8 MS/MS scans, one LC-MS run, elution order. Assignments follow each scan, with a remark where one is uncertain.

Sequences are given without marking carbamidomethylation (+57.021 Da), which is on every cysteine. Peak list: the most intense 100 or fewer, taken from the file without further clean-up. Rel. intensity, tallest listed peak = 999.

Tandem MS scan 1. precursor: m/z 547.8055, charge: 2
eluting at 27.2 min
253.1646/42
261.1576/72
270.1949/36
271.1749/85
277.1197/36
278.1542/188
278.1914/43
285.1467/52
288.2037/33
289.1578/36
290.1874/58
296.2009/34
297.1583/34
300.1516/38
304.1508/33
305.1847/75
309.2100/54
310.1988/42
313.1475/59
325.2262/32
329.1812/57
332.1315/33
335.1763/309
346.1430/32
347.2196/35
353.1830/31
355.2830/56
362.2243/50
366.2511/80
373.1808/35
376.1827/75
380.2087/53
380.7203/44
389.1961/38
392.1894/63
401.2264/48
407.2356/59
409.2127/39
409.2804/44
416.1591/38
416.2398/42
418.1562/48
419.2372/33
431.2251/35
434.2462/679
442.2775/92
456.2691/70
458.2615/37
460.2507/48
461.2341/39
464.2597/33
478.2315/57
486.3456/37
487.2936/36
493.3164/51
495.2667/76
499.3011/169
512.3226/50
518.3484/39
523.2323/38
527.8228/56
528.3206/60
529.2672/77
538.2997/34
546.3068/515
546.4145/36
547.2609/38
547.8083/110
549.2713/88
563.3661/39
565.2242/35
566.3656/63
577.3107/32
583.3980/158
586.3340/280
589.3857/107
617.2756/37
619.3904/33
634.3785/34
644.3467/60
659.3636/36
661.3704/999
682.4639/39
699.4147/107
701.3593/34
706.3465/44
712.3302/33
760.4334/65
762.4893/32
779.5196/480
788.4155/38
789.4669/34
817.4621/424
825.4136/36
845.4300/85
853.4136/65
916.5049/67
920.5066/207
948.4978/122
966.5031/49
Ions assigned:
* 278.15 = y2 +MK
* 335.18 = y3 +G
* 434.25 = y4 +V
* 712.33 = y6 +YD
* 825.41 = y7 +I
* 270.19 = b2 +IR
* 661.37 = b5 +IYD
* 760.43 = b6 +V
* 380.72 = b6²⁺
* 817.46 = b7 +G
* 948.50 = b8 +M
* 253.16 = b2-NH3
* 366.25 = b3-NH3
* 528.32 = b4-H2O
* 644.35 = b5-NH3
* 355.28 = a3
* 789.47 = a7
* 920.51 = a8
* 547.81 = prec²⁺
Rank 1: IRIYDVGMK (prob. 90%)
Probably mixed in: KLFEVMEAK, 2+, precursor 547.81. Ions: y4 478.23, y6 706.35, y7 853.41, y8 966.50

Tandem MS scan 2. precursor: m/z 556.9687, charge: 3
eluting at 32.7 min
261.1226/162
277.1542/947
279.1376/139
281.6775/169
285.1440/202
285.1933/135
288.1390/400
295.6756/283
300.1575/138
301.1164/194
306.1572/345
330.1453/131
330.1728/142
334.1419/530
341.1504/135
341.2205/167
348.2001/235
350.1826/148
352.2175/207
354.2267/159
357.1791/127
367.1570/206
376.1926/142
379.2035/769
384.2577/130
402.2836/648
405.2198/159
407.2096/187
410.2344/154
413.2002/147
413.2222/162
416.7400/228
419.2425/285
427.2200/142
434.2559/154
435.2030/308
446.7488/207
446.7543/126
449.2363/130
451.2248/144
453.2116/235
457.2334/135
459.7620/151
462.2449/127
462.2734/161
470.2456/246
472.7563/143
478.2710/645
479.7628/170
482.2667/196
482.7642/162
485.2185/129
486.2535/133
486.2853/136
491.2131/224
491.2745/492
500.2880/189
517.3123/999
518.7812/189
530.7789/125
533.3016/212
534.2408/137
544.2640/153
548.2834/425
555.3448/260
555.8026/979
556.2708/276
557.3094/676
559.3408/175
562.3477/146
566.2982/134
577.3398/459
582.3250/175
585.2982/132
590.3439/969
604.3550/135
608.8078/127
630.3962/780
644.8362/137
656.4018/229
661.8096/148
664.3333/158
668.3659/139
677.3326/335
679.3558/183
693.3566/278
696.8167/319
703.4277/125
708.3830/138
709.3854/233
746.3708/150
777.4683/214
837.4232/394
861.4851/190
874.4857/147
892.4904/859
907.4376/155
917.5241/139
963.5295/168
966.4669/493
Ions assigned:
* 379.20 = y3 +TMK
* 478.27 = y4 +V
* 577.34 = y5 +V
* 708.38 = y6 +M
* 837.42 = y7 +E
* 966.47 = y8 +E
* 608.81 = y10²⁺ +HL
* 285.19 = b3 +VGK
* 590.34 = b6 +PAH
* 295.68 = b6²⁺
* 703.43 = b7 +L
* 352.22 = b7²⁺
* 416.74 = b8²⁺ +E
* 562.35 = a6
* 306.16 = PAH internal
* 419.24 = PAHL internal
* 434.26 = KPAH internal
* 548.28 = PAHLE internal
* 677.33 = PAHLEE internal
Rank 1: VGKPAHLEEMVVTMK (prob. 99%)

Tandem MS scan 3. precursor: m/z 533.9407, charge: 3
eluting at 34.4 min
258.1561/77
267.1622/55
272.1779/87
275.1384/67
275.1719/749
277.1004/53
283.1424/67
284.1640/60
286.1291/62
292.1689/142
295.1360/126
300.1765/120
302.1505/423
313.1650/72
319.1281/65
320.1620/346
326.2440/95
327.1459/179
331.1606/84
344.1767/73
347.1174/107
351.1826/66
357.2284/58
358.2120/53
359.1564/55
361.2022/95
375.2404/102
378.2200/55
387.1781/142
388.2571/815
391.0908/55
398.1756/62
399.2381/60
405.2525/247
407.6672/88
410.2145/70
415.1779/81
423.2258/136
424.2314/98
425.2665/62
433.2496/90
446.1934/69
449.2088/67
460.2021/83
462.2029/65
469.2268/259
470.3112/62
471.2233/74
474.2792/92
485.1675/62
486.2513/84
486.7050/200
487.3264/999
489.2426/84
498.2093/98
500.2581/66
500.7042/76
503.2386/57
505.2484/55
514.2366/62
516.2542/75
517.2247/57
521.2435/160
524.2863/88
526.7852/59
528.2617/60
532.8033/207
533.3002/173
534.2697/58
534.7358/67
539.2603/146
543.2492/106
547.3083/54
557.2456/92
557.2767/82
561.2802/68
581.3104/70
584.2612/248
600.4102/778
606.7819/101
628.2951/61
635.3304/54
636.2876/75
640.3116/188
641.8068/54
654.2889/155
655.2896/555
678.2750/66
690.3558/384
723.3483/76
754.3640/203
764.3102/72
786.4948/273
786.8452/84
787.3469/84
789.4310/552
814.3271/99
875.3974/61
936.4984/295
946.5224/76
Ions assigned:
* 275.17 = y3 +AGK
* 388.26 = y4 +I
* 487.33 = y5 +V
* 600.41 = y6 +L
* 786.49 = y7 +W
* 946.52 = y8 +C
* 539.26 = b5
* 654.29 = b6 +D
* 814.33 = b7 +C
* 407.67 = b7²⁺
* 500.70 = b8²⁺ +W
* 557.25 = b9²⁺ +L
* 606.78 = b10²⁺ +V
* 521.24 = b5-H2O
* 528.26 = prec-NH3³⁺
* 326.24 = LVI internal
* 331.16 = SKD internal
* 359.16 = KDD internal
* 391.09 = DDC internal
* 399.24 = WLV internal
* 446.19 = SKDD internal
* 460.20 = CWL internal
Rank 1: HASKDDCWLVIAGK (prob. 99%)

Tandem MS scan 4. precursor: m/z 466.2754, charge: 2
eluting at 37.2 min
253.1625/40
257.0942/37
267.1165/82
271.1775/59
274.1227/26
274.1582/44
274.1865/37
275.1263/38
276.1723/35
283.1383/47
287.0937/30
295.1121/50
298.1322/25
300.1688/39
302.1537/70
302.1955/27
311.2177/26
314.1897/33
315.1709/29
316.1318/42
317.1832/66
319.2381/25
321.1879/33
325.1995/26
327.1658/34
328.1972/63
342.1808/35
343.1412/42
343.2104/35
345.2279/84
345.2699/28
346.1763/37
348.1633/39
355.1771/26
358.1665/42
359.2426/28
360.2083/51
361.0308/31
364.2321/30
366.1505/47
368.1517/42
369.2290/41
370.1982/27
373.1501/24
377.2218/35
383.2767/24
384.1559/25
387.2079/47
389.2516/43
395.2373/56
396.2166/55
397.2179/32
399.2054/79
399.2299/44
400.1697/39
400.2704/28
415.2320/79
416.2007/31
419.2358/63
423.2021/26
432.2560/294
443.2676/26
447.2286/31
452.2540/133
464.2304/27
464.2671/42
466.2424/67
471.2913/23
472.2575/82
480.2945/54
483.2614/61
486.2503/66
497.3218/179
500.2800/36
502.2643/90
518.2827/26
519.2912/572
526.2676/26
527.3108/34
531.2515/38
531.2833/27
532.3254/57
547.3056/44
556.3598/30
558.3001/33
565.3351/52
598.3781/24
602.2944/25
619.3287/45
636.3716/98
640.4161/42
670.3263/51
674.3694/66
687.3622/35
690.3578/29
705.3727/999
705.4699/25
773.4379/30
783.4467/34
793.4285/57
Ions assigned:
* 345.23 = y3 +GIR
* 432.26 = y4 +S
* 519.29 = y5 +S
* 705.37 = y6 +W
* 500.28 = b4
* 271.18 = y2-NH3
* 328.20 = y3-NH3
* 415.23 = y4-NH3
* 502.26 = y5-NH3
* 687.36 = y6-H2O
* 395.24 = b3-H2O
* 387.21 = IWS internal
Rank 1: LIWSSGIR (prob. 99%)

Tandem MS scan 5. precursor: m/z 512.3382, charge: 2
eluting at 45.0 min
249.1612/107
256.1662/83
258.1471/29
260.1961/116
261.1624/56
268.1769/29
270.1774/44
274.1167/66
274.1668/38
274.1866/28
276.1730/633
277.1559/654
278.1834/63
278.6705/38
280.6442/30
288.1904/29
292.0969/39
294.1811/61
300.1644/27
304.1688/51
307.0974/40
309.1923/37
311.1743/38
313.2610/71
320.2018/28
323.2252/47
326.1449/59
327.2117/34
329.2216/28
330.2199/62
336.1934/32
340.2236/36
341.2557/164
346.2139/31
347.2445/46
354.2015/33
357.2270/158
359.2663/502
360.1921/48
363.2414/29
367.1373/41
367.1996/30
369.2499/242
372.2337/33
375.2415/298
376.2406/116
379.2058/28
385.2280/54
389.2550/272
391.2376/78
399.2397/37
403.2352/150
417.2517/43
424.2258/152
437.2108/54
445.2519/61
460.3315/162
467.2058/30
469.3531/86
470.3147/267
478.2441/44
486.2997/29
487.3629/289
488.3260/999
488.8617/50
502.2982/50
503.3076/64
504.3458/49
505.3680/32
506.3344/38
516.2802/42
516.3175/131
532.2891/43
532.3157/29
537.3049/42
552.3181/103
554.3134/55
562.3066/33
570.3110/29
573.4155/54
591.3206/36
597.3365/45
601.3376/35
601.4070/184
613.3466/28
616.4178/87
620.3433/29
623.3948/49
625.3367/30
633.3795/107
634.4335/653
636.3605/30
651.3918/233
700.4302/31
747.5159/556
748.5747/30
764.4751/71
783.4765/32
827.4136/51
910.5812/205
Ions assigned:
* 260.20 = y2 +LK
* 359.27 = y3 +V
* 487.36 = y4 +K
* 634.43 = y5 +F
* 747.52 = y6 +I
* 910.58 = y7 +Y
* 277.16 = b2 +IY
* 537.30 = b4 +IF
* 764.48 = b6 +KV
* 341.26 = y3-H2O
* 469.35 = y4-H2O
* 372.23 = b3-H2O
* 249.16 = a2
* 375.24 = FKV internal
* 389.26 = IFK internal
* 424.23 = YIF internal
* 488.33 = IFKV internal
* 552.32 = YIFK internal
Rank 1: IYIFKVLK (prob. 55%); else LYIFKVLK (prob. 40%)

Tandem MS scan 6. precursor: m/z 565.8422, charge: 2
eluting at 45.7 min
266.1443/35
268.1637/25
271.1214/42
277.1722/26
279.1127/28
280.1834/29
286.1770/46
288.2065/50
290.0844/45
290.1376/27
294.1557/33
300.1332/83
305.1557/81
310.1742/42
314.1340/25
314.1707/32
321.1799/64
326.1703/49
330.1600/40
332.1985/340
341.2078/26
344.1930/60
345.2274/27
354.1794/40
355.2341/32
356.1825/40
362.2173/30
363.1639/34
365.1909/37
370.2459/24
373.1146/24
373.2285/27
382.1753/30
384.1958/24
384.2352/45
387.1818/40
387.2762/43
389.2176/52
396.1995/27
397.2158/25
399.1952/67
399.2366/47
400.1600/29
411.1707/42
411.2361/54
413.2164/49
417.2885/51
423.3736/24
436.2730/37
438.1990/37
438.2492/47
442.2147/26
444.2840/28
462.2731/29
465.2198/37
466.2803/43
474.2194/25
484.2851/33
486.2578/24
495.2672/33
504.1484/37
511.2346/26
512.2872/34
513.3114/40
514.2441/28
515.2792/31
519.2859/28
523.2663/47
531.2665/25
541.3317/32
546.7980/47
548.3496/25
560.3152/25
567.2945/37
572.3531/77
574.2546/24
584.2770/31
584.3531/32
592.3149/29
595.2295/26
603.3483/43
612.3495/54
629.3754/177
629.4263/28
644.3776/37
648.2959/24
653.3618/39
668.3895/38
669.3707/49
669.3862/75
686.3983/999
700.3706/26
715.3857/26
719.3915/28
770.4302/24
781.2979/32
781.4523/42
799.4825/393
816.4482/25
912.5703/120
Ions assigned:
* 288.21 = y2 +LR
* 387.28 = y3 +V
* 572.35 = y5 +GQ
* 629.38 = y6 +G
* 686.40 = y7 +G
* 799.48 = y8 +I
* 912.57 = y9 +L
* 332.20 = b3 +AFL
* 370.25 = y3-NH3
* 612.35 = y6-NH3
* 669.37 = y7-NH3
* 300.13 = GGGQ internal
Rank 1: AFLIGGGQVLR (prob. 99%)

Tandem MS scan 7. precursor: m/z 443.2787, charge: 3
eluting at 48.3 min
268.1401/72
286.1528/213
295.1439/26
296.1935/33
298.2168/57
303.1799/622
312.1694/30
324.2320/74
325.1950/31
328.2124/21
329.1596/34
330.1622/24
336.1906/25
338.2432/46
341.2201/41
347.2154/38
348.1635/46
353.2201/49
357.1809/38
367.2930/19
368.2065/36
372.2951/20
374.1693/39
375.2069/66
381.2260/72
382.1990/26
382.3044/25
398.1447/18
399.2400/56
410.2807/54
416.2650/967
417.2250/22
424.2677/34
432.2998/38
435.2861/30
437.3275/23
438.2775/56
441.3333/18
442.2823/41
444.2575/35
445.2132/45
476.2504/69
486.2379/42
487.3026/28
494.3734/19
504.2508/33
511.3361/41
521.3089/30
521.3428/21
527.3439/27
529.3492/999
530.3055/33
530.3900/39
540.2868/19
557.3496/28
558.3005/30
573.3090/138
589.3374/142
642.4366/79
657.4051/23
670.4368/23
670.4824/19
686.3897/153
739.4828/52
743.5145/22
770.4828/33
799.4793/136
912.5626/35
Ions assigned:
* 303.18 = y3 +AGR
* 416.27 = y4 +L
* 529.35 = y5 +L
* 642.44 = y6 +I
* 739.48 = y7 +P
* 589.34 = b5
* 686.39 = b6 +P
* 799.48 = b7 +I
* 912.56 = b8 +L
* 286.15 = y3-NH3
* 399.24 = y4-NH3
* 296.19 = b3-NH3
* 298.22 = LLA internal
* 324.23 = PIL internal
* 445.21 = AFEP internal
* 476.25 = KAFE internal
Rank 1: LKAFEPILLAGR (prob. 90%)

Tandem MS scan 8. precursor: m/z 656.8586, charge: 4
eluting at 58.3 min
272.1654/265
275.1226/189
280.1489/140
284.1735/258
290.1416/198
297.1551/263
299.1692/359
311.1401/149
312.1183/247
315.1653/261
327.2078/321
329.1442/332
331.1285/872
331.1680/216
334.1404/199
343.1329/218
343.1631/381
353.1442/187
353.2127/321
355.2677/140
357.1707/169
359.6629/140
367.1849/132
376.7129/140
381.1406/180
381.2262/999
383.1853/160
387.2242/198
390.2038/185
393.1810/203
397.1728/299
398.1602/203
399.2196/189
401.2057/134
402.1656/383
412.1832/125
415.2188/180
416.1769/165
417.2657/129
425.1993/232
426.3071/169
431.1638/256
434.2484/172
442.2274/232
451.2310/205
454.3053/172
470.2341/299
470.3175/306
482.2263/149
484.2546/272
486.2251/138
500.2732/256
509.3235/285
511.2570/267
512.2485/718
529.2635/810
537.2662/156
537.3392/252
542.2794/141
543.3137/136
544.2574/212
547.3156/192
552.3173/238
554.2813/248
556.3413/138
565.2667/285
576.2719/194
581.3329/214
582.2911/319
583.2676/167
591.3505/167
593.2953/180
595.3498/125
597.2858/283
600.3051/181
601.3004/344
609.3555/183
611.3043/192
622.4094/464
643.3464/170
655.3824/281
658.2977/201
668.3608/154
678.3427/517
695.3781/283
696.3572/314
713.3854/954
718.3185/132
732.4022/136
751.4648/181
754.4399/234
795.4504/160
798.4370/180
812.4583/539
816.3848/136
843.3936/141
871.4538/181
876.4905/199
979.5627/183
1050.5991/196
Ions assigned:
* 284.17 = y2 +HK
* 381.23 = y3 +P
* 509.32 = y4 +K
* 622.41 = y5 +I
* 979.56 = y8 +DLE
* 1050.60 = y9 +A
* 272.17 = b3 +ALS
* 600.31 = b6 +VDN
* 713.39 = b7 +L
* 812.46 = b8 +V
* 582.29 = b6-H2O
* 583.27 = b6-NH3
* 695.38 = b7-H2O
* 696.36 = b7-NH3
* 327.21 = NLV internal
* 331.13 = SEN internal
* 334.14 = FAD internal
* 343.16 = DNL internal
* 402.17 = SENA internal
* 415.22 = LSVD internal
Rank 1: ALSVDNLVSENALTFADLEIKPHK (prob. 90%)

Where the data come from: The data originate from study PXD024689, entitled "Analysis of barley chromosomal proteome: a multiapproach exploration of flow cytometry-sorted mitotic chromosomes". The biological material was derived from Hordeum vulgare. Formaldehyde-fixed flow-sorted chromosomes were decrosslinked by heat, DNA digested by nuclease, proteins digested with trypsin in-gel or in-solution, peptides fractionated by SCX or reversed-phase microgradient, then nanoLC-MS/MS on a maXis UHR-Q-TOF, top-5 data-dependent CID. Sample conditions: strain: Morex. Enzyme: trypsin. Acquired on maXis.